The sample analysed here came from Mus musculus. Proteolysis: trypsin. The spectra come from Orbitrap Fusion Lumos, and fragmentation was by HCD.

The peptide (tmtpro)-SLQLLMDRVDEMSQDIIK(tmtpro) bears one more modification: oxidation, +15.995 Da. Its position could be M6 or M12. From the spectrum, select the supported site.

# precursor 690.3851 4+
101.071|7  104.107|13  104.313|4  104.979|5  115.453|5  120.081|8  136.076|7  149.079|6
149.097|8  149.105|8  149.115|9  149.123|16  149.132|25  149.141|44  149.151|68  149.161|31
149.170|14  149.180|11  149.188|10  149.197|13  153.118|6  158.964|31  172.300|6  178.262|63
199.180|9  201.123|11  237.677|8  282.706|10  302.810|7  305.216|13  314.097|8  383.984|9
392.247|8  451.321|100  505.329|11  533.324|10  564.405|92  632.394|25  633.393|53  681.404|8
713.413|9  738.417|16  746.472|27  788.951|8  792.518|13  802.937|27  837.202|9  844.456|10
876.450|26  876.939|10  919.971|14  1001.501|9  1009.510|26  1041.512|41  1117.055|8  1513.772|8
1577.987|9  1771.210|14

Checked against b10++ at 738.417 and b11++ at 802.937: M12 fits, no fit for M6. Position of the modification: M12. Written out: (tmtpro)-SLQLLMDRVDEM(ox)SQDIIK(tmtpro).

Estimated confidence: probable, 90%
Labelled peaks: 101.071 (Q immonium) | 282.706 (y2++) | 305.216 (intact tag) | 392.247 (b1) | 451.321 (y1) | 505.329 (b2) | 564.405 (y2) | 633.393 (b3) | 738.417 (b10++) | 746.472 (b4) | 792.518 (y4) | 802.937 (b11++) | 876.450 (b12++) | 919.971 (b13++) | 1041.512 (b15++)